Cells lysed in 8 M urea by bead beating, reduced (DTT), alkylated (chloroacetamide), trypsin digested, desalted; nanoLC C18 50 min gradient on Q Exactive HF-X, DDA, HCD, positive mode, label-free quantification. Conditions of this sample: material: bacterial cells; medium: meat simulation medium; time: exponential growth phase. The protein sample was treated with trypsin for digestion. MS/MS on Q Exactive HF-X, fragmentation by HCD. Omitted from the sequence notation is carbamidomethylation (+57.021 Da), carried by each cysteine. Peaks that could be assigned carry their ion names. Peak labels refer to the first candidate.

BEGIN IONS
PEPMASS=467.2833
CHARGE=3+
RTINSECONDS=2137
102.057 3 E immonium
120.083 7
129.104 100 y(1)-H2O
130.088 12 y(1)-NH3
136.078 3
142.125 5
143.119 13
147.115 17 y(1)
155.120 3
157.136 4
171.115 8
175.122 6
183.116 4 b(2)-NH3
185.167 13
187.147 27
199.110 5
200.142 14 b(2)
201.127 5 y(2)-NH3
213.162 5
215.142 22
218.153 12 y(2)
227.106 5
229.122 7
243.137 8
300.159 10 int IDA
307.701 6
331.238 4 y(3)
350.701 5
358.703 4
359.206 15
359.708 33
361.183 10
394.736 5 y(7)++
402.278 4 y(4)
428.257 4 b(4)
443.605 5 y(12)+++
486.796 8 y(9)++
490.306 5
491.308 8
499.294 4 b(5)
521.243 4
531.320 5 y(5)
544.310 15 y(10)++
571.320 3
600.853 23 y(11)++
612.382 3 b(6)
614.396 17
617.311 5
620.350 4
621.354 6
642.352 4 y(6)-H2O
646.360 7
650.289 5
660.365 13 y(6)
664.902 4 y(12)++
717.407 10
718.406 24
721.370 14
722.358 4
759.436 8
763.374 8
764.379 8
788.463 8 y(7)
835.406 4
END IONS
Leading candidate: AKIDALKEEALAK (confidence 0.99)
PTMs: none
Chemical formula: C62H110N16O20
Share of listed intensity explained: 44%
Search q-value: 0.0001
Precursor neutral mass: 1398.828 Da